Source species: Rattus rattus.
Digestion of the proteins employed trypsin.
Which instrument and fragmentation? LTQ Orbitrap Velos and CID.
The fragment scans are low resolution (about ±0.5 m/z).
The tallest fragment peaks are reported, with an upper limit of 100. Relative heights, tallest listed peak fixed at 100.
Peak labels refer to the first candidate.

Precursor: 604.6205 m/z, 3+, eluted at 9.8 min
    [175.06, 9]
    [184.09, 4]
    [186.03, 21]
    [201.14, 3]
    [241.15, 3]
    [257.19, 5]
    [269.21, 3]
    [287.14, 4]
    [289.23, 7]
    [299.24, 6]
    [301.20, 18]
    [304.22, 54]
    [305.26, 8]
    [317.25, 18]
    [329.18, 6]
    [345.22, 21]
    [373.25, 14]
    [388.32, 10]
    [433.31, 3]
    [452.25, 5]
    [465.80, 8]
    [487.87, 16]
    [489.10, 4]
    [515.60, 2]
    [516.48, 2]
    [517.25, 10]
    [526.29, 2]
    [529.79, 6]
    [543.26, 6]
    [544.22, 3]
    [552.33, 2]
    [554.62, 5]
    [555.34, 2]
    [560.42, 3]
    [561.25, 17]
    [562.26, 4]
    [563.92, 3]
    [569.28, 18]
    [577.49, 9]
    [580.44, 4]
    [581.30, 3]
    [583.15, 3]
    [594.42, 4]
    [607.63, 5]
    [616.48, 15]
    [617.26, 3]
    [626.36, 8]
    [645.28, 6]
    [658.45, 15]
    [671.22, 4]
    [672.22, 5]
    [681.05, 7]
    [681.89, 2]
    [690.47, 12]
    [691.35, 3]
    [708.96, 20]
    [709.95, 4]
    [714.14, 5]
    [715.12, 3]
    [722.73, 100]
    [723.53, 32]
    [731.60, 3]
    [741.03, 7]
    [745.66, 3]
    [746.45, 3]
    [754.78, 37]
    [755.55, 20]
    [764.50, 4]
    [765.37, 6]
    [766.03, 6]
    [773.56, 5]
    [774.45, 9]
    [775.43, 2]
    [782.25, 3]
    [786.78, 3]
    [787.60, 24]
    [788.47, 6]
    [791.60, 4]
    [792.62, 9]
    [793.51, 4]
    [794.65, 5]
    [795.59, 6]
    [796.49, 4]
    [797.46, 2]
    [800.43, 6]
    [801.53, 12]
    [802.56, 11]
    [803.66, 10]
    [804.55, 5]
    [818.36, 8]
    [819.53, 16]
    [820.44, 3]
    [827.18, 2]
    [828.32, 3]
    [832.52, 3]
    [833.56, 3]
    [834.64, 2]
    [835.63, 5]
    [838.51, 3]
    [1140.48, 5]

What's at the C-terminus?
The residue is arginine (R).

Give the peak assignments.
y1 175.06; y2 304.22; y3 433.31; y4 561.25; y6 818.36; y7 2+ 487.87; y9 2+ 616.48; b1 452.25; b4 838.51; b9 2+ 754.78; b10 2+ 819.53; b8 2+ or y5 690.47; y4 13C 562.26

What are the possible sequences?
(itraq8)-M(ox)EQERQEQEER (secure)

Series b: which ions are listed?
b1, b4, b9 and b10.

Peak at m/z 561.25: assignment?
At m/z 561.25: y4, corresponding to the last 4 residues (QEER), charge 1+.

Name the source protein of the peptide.
Drebrin (Dbn1, Q07266, Rattus norvegicus), residues 211 to 221.